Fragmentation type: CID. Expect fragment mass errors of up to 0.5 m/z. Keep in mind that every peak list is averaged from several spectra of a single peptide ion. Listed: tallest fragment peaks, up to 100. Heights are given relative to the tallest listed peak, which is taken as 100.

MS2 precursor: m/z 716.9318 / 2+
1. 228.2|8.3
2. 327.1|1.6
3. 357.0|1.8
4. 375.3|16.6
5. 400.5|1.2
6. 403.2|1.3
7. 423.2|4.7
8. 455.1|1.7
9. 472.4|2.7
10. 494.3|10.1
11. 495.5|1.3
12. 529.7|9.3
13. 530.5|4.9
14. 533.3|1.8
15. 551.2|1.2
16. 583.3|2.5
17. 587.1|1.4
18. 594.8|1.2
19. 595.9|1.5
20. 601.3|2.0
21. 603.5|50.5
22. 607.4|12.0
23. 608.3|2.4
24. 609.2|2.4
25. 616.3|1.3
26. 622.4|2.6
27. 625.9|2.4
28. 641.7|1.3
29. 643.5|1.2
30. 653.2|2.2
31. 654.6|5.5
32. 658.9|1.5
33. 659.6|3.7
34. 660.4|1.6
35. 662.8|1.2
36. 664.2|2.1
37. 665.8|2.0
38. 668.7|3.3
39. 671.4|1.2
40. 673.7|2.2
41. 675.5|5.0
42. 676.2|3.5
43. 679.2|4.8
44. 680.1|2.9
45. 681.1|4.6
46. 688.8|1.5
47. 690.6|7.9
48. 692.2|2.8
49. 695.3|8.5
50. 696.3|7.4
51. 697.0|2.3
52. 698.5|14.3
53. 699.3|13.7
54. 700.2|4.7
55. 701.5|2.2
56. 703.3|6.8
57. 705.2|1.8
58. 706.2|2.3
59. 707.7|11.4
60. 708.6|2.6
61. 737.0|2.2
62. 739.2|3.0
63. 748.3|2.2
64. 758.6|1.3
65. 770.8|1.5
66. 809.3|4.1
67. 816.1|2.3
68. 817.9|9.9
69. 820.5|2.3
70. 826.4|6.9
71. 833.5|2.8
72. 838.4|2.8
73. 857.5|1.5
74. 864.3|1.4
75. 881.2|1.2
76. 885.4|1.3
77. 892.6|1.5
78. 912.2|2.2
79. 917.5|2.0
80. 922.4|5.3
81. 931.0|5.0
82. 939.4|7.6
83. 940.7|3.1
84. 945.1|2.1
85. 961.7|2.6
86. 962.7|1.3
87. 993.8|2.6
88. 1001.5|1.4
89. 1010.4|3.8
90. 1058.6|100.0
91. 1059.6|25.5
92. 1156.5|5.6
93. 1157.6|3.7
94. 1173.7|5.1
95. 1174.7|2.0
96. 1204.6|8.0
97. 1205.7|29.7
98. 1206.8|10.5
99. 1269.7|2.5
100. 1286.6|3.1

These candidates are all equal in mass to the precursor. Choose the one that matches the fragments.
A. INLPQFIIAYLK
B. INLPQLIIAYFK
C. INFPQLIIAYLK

Best fit: C
In terms of matched b and y ions, the counts are 12 for A, 7 for B and 18 for C.

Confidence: very strong, 99%
Peak identities:
y3: 423.2
y4: 494.3
y5: 607.4
y7: 833.5
y8: 961.7
y9: 1058.6
y9++: 529.7
y10: 1205.7
y10++: 603.5
b2: 228.2
b3: 375.3
b4: 472.4
b7: 826.4
b10: 1173.7
b5-NH3: 583.3
b6-H2O: 695.3
b11-NH3: 1269.7
prec-H2O++: 707.7
y5 isotope: 608.3
y8 isotope: 962.7
y9 isotope: 1059.6
b10 isotope: 1174.7
y10 isotope: 1206.8